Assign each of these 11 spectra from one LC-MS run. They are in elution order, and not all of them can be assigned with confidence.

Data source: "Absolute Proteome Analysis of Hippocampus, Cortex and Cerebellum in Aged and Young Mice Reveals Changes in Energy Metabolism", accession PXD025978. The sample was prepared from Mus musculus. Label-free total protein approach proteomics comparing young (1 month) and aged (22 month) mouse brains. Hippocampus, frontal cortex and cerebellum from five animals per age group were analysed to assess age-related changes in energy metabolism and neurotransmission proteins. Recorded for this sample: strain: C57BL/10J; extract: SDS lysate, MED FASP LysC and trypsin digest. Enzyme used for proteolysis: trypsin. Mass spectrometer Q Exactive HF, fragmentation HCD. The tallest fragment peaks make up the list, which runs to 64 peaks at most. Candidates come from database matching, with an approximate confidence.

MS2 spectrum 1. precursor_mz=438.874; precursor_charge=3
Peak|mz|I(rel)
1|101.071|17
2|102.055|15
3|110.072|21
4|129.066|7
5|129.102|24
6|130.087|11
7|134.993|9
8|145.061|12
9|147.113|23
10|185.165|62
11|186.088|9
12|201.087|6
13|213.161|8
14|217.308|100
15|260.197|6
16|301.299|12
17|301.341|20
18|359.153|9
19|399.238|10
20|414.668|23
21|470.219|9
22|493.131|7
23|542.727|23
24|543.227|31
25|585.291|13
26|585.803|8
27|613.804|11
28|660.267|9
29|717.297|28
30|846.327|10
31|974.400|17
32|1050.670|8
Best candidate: LVQGAEGGCHSEK - 0.99
PTMs: none
Molecular formula: C53H87N17O20S
Source protein: Protein HID1 (Hid1, Q8R1F6)
Species: Mus musculus
Fragment assignments: 101.071 (immonium Q) | 102.055 (immonium E) | 110.072 (immonium H) | 129.066 (GA internal) | 129.102 (y1-18) | 130.087 (y1-17) | 147.113 (y1) | 185.165 (a2) | 186.088 (QG internal) | 201.087 (AE internal) | 213.161 (b2) | 359.153 (y7(2+)) | 414.668 (y8-18(2+)) | 542.727 (y11-18(2+)) | 543.227 (y11-17(2+)) | 660.267 (y6) | 717.297 (y7) | 846.327 (y8) | 974.400 (y10)

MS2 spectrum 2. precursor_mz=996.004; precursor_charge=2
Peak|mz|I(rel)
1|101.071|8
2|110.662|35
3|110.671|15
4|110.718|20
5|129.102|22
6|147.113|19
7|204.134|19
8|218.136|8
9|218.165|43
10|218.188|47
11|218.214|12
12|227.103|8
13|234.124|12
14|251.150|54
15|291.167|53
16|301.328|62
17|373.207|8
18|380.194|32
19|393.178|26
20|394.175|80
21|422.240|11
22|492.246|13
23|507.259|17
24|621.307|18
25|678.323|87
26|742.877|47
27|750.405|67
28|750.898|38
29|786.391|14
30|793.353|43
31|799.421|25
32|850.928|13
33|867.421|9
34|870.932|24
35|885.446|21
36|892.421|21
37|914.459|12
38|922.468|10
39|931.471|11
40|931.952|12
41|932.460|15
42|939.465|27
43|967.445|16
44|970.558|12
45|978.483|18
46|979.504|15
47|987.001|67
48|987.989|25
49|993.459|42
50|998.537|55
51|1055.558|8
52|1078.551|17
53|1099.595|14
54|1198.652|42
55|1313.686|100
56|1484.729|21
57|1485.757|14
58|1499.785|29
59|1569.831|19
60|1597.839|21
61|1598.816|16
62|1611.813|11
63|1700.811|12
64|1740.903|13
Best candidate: LHEYSRVITVDGNICSGK - 0.99
PTMs: none
Molecular formula: C85H139N25O28S
Source protein: NADH dehydrogenase [ubiquinone] 1 alpha subcomplex subunit 10, mitochondrial (Ndufa10, Q99LC3)
Species: Mus musculus
Fragment assignments: 129.102 (y1-18) | 147.113 (y1) | 204.134 (y2) | 251.150 (b2) | 291.167 (y3) | 380.194 (b3) | 394.175 (y4) | 507.259 (y5) | 621.307 (y6) | 678.323 (y7) | 742.877 (b13(2+)) | 786.391 (b6) | 793.353 (y8) | 799.421 (b14(2+)) | 850.928 (b15(2+)) | 870.932 (y16(2+)) | 885.446 (b7) | 892.421 (y9) | 939.465 (y17(2+)) | 987.001 (prec-18(2+)) | 993.459 (y10) | 998.537 (b8) | 1099.595 (b9) | 1198.652 (b10) | 1313.686 (b11) | 1484.729 (b13) | 1569.831 (a14) | 1597.839 (b14) | 1611.813 (y15) | 1700.811 (b15)

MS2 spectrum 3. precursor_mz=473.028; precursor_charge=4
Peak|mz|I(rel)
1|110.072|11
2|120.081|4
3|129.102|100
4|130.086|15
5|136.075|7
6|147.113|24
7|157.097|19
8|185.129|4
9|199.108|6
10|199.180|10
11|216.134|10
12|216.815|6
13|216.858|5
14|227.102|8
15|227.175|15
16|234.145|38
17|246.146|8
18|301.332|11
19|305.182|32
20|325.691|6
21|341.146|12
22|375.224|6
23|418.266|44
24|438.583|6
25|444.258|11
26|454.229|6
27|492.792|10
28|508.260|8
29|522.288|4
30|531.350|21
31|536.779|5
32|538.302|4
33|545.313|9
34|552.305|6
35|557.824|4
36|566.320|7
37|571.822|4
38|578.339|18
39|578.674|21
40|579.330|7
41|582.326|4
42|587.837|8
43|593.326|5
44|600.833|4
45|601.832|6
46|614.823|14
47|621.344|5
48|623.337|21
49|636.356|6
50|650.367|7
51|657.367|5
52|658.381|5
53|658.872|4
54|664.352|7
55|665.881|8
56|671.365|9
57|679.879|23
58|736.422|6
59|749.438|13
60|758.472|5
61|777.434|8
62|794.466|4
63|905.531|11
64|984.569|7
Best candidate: IGFLGLGLMGSGIVSNLLK - 0.60
Fragment assignments: 120.081 (immonium F) | 129.102 (y1-18) | 130.086 (y1-17) | 147.113 (y1) | 636.356 (y13-17(2+)) | 658.381 (b7)

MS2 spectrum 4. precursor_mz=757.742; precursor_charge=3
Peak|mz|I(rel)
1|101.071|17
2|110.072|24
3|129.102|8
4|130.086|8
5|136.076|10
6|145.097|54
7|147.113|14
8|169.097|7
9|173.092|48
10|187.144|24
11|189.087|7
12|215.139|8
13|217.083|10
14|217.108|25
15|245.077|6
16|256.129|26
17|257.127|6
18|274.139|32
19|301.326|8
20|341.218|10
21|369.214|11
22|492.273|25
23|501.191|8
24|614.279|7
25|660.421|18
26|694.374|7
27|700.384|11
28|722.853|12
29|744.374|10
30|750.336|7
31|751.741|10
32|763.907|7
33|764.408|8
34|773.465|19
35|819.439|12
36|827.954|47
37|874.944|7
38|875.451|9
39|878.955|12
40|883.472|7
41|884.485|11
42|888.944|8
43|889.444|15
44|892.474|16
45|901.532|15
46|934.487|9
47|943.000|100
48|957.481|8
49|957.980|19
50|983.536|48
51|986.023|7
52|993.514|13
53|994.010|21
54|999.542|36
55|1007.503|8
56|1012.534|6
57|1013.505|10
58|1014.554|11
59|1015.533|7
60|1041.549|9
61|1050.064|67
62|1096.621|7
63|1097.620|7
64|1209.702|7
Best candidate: TATITEPRGNEEAQIFRPLK - 0.90
PTMs: none
Molecular formula: C99H163N29O32
Source protein: 116 kDa U5 small nuclear ribonucleoprotein component (Eftud2, O08810)
Species: Mus musculus
Fragment assignments: 101.071 (immonium Q) | 129.102 (y1-18) | 130.086 (y1-17) | 145.097 (a2) | 147.113 (y1) | 173.092 (b2) | 187.144 (TI-28 internal) | 215.139 (TI internal) | 256.129 (b3-18) | 274.139 (b3) | 369.214 (b4-18) | 660.421 (y5) | 700.384 (y18(3+)) | 751.741 (prec-18(3+)) | 819.439 (y14-17(2+)) | 827.954 (y14(2+)) | 883.472 (y15-18(2+)) | 892.474 (y15(2+)) | 934.487 (y16-17(2+)) | 943.000 (y16(2+)) | 957.980 (b17(2+)) | 999.542 (y17(2+)) | 1050.064 (y18(2+))

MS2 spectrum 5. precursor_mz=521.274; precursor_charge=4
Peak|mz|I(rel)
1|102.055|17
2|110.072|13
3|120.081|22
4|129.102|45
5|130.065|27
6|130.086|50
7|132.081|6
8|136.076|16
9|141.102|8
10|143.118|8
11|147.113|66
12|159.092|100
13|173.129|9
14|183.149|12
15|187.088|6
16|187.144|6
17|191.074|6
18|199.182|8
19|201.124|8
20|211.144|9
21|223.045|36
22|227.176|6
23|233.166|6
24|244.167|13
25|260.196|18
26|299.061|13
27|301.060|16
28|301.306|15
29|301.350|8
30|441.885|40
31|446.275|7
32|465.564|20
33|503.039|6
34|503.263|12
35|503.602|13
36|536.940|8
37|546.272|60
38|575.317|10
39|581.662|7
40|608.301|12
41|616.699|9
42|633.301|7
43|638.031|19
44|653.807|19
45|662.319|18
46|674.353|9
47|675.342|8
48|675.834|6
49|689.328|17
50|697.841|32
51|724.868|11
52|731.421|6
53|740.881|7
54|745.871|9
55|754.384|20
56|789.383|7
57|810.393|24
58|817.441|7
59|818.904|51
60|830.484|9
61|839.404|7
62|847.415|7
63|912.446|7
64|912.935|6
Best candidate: RPFRRMNYSDAIEWLK - 0.90
PTMs: none
Molecular formula: C94H144N28O24S
Source protein: Asparagine--tRNA ligase, cytoplasmic (Nars1, Q8BP47)
Species: Mus musculus
Fragment assignments: 102.055 (immonium E) | 120.081 (immonium F) | 129.102 (y1-18) | 130.086 (y1-17) | 136.076 (immonium Y) | 147.113 (y1) | 159.092 (immonium W) | 260.196 (y2) | 441.885 (b10(3+)) | 446.275 (y3) | 465.564 (b11(3+)) | 503.263 (b12(3+)) | 503.602 (b12(3+) iso1) | 546.272 (b13(3+)) | 575.317 (y4) | 608.301 (b14(3+)) | 653.807 (b10-17(2+)) | 662.319 (b10(2+)) | 689.328 (b11-17(2+)) | 697.841 (b11(2+)) | 745.871 (b12-17(2+)) | 754.384 (b12(2+)) | 810.393 (b13-17(2+)) | 818.904 (b13(2+))

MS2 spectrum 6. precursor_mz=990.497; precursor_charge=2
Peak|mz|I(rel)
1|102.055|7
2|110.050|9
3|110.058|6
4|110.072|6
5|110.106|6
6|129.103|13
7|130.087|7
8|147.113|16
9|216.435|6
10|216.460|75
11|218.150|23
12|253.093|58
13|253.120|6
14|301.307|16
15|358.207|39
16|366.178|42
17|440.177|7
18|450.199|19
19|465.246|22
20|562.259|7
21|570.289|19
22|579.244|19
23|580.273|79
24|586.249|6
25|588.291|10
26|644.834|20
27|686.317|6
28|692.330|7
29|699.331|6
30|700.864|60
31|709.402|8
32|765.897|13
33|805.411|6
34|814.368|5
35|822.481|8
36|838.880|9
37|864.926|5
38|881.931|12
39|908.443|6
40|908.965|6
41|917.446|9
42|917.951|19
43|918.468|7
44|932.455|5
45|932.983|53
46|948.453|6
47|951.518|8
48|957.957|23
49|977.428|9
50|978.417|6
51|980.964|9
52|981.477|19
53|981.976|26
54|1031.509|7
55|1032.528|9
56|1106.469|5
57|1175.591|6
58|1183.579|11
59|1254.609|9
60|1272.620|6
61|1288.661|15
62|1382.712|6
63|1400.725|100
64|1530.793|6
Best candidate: DHIVDPRDNILIECEAK - 0.99
PTMs: none
Molecular formula: C84H138N24O29S
Source protein: Neurofascin (Nfasc, Q810U3)
Species: Mus musculus
Fragment assignments: 102.055 (immonium E) | 110.072 (immonium H) | 129.103 (y1-18) | 130.087 (y1-17) | 147.113 (y1) | 218.150 (y2) | 253.093 (b2) | 366.178 (b3) | 450.199 (y4) | 465.246 (b4) | 562.259 (b5-18) | 579.244 (y5) | 580.273 (b5) | 588.291 (b10(2+)) | 644.834 (b11(2+)) | 692.330 (y6) | 700.864 (y12(2+)) | 709.402 (PRDNIL internal) | 765.897 (b13(2+)) | 805.411 (y7) | 881.931 (b15(2+)) | 908.443 (b16-18(2+)) | 917.446 (b16(2+)) | 917.951 (b16(2+) iso1) | 932.983 (y16(2+)) | 948.453 (b8) | 981.976 (prec-17(2+)) | 1032.528 (y9) | 1175.591 (b10) | 1288.661 (b11) | 1382.712 (y12-18) | 1400.725 (y12) | 1530.793 (b13)

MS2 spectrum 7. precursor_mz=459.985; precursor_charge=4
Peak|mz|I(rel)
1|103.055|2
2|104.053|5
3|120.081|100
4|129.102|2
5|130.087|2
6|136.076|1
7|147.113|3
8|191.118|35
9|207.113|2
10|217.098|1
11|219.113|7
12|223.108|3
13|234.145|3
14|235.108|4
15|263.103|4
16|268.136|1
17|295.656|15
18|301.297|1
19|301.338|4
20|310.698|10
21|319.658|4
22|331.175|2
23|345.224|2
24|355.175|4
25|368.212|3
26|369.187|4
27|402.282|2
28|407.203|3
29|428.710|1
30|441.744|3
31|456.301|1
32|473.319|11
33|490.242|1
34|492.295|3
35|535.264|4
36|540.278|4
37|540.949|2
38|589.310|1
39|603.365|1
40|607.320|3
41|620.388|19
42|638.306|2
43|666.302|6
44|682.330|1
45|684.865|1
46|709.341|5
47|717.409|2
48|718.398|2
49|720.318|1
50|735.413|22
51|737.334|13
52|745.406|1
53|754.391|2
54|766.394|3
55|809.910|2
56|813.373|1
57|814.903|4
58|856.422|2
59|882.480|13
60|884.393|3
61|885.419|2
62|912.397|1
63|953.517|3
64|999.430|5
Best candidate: AFSYRQMAFDFARVK - 0.99
PTMs: none
Molecular formula: C85H125N23O21S
Source protein: Clathrin coat assembly protein AP180 (Snap91, Q61548)
Species: Mus musculus
Fragment assignments: 104.053 (immonium M) | 120.081 (immonium F) | 129.102 (y1-18) | 130.087 (y1-17) | 136.076 (immonium Y) | 147.113 (y1) | 191.118 (a2) | 207.113 (FS-28 internal) | 217.098 (FS-18 internal) | 219.113 (b2) | 235.108 (FS internal) | 263.103 (FD internal) | 310.698 (y5(2+)) | 368.212 (y6(2+)) | 402.282 (y3) | 407.203 (SYR internal) | 441.744 (y7(2+)) | 473.319 (y4) | 490.242 (DFAR internal) | 535.264 (SYRQ internal) | 540.278 (y13(3+)) | 603.365 (y5-17) | 620.388 (y5) | 684.865 (y11(2+)) | 717.409 (y6-18) | 735.413 (y6) | 766.394 (y12(2+)) | 809.910 (y13(2+)) | 882.480 (y7) | 953.517 (y8)

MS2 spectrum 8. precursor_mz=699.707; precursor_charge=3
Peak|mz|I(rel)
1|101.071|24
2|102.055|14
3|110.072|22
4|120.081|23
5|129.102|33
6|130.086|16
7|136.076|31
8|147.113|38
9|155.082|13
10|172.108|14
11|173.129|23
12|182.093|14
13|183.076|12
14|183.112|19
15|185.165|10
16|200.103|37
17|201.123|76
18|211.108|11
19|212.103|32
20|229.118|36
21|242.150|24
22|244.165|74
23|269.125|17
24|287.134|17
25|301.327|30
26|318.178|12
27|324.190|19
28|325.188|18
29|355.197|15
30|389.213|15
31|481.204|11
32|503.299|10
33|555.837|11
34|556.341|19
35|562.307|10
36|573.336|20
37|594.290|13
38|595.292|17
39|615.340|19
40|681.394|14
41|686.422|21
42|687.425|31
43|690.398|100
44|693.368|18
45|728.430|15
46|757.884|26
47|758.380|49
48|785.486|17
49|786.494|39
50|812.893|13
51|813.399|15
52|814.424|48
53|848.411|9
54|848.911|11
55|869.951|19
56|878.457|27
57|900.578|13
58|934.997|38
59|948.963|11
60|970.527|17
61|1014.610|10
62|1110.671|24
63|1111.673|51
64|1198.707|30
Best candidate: EVLQLERQMGGQLLEEPK - 0.99
PTMs: none
Molecular formula: C90H153N25O30S
Source protein: Netrin receptor UNC5C (Unc5c, O08747)
Species: Mus musculus
Fragment assignments: 101.071 (immonium Q) | 102.055 (a1) | 129.102 (y1-18) | 130.086 (y1-17) | 147.113 (y1) | 201.123 (a2) | 211.108 (b2-18) | 229.118 (b2) | 244.165 (y2) | 324.190 (b3-18) | 355.197 (y3-18) | 615.340 (y5) | 693.368 (y12(2+)) | 757.884 (y13(2+)) | 814.424 (y14(2+)) | 869.951 (y15-17(2+)) | 878.457 (y15(2+)) | 934.997 (y16(2+)) | 970.527 (y9)

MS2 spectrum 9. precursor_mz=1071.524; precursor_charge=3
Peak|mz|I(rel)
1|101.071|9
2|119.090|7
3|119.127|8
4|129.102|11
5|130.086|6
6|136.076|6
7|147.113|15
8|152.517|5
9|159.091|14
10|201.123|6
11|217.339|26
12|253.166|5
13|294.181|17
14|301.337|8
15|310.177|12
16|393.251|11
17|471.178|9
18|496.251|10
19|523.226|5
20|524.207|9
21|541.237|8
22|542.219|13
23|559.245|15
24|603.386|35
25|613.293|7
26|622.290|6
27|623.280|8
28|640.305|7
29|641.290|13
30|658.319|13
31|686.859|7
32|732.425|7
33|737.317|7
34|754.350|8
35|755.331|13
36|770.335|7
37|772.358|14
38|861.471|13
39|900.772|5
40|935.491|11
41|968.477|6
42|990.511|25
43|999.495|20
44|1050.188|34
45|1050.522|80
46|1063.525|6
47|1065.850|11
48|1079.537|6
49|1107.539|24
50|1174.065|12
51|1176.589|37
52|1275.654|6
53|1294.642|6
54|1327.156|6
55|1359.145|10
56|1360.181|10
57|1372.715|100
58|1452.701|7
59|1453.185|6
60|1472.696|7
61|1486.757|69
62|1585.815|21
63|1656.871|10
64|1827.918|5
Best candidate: LRPEM(ox)LQDLRENTEFSELELQEWYK - 0.90
PTMs: oxidation on M5
Molecular formula: C142H218N36O47S
Source protein: Neuron-specific calcium-binding protein hippocalcin (Hpca, P84075)
Species: Mus musculus
Fragment assignments: 101.071 (immonium Q) | 129.102 (y1-18) | 130.086 (y1-17) | 136.076 (immonium Y) | 147.113 (y1) | 159.091 (immonium W) | 253.166 (b2-17) | 310.177 (y2) | 496.251 (y3) | 935.491 (b8-64) | 999.495 (b8) | 1050.188 (prec-64(3+)) | 1050.522 (prec-64(3+) iso1) | 1065.850 (prec-17(3+)) | 1107.539 (y17(2+)) | 1174.065 (b19(2+)) | 1294.642 (b21(2+)) | 1359.145 (b22(2+))

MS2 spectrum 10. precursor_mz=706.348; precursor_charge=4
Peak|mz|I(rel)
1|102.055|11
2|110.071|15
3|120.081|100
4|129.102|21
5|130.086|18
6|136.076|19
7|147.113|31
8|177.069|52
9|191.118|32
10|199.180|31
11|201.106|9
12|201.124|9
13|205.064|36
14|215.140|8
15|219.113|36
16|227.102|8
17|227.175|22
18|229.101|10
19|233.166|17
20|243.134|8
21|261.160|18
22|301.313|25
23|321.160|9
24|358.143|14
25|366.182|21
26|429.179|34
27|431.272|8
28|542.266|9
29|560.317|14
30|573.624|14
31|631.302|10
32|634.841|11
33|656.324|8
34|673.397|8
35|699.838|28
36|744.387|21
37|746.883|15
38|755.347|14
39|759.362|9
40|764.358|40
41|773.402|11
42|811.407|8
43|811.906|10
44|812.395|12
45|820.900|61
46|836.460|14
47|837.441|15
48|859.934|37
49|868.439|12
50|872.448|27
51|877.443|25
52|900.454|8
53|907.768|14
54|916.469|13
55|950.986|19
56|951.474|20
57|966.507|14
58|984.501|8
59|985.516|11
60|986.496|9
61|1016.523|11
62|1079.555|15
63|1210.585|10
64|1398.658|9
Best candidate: TCAYTNHTVLPEALERWPVSMFEK - 0.90
PTMs: none
Molecular formula: C127H192N32O37S2
Source protein: Glycogen phosphorylase, brain form (Pygb, Q8CI94)
Species: Mus musculus
Fragment assignments: 102.055 (immonium E) | 110.071 (immonium H) | 120.081 (immonium F) | 129.102 (y1-18) | 130.086 (y1-17) | 136.076 (immonium Y) | 147.113 (y1) | 177.069 (a2) | 205.064 (b2) | 573.624 (y14(3+)) | 746.883 (y12(2+)) | 811.407 (y13(2+)) | 811.906 (y13(2+) iso1) | 859.934 (y14(2+)) | 900.454 (b16(2+)) | 907.768 (y23(3+)) | 916.469 (y15(2+)) | 1016.523 (y17(2+))

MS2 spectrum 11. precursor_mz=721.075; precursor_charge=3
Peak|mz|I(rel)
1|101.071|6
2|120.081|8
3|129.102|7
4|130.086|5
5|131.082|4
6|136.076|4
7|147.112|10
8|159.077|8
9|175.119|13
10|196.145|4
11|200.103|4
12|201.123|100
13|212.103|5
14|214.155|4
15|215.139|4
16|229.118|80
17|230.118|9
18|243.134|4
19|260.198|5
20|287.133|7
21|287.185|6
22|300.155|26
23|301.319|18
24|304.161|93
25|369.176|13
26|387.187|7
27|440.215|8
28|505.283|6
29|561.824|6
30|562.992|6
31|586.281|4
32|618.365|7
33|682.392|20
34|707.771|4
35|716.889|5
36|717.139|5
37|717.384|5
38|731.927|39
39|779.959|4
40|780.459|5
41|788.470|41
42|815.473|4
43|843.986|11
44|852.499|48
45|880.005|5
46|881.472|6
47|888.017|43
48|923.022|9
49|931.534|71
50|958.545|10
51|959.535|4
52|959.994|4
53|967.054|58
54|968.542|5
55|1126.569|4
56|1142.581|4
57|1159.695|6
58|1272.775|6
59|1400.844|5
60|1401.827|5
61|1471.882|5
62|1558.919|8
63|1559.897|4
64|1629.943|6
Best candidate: DLASAQLVQILHRLLADER - 0.98
PTMs: none
Molecular formula: C94H161N29O29
Fragment assignments: 101.071 (immonium Q) | 131.082 (AS-28 internal) | 159.077 (AS internal) | 175.119 (y1) | 200.103 (AQ internal) | 201.123 (a2) | 229.118 (b2) | 287.133 (y2-17) | 300.155 (b3) | 304.161 (y2) | 369.176 (b4-18) | 387.187 (b4) | 440.215 (b5-18) | 505.283 (y8(2+)) | 561.824 (y9(2+)) | 586.281 (b6) | 618.365 (y10(2+)) | 682.392 (y11(2+)) | 731.927 (y12(2+)) | 779.959 (b14(2+)) | 780.459 (b14(2+) iso1) | 788.470 (y13(2+)) | 843.986 (y14-17(2+)) | 852.499 (y14(2+)) | 888.017 (y15(2+)) | 923.022 (y16-17(2+)) | 931.534 (y16(2+)) | 958.545 (y17-17(2+)) | 967.054 (y17(2+)) | 1558.919 (b14)